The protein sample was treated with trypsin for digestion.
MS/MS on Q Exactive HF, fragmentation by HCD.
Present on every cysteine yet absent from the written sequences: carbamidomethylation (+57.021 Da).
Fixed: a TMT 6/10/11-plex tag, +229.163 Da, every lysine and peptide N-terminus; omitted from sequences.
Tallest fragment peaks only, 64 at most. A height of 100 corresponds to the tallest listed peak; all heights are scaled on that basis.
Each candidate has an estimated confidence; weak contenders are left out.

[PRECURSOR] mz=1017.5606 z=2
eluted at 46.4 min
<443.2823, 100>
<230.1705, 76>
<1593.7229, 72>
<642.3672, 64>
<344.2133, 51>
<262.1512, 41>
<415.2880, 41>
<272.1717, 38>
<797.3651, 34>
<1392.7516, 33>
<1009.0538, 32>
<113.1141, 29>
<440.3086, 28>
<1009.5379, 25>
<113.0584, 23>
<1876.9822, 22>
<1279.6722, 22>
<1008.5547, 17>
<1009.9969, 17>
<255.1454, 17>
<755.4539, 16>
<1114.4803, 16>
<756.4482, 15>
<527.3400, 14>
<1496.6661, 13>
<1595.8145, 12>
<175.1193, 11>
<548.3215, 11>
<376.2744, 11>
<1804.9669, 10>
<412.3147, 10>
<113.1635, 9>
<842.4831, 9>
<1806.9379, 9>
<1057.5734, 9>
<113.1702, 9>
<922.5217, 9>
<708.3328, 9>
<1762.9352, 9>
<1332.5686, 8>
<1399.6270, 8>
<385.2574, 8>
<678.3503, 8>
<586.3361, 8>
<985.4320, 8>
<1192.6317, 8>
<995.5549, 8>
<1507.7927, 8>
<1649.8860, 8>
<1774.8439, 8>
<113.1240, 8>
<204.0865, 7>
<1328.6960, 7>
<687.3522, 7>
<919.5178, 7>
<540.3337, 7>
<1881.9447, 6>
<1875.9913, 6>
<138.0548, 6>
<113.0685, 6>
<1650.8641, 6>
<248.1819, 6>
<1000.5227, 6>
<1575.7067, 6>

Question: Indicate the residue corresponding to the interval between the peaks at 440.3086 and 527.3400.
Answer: The residue matching the gap of 87.0314 is serine (S), residue mass 87.0320.

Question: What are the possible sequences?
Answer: PLSDISSQTQSIYIPR
Assignment confidence: 99%

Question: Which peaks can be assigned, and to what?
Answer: 175.1193 (y1), 230.1705 (whole tag), 255.1454 (y2-NH3), 272.1717 (y2), 385.2574 (y3), 412.3147 (a2), 440.3086 (b2), 527.3400 (b3), 548.3215 (y4), 642.3672 (b4), 755.4539 (b5), 842.4831 (b6), 1008.5547 (precursor-H2O++), 1009.0538 (precursor-NH3++), 1057.5734 (b8), 1192.6317 (y10), 1279.6722 (y11), 1392.7516 (y12), 1507.7927 (y13), 1762.9352 (b14)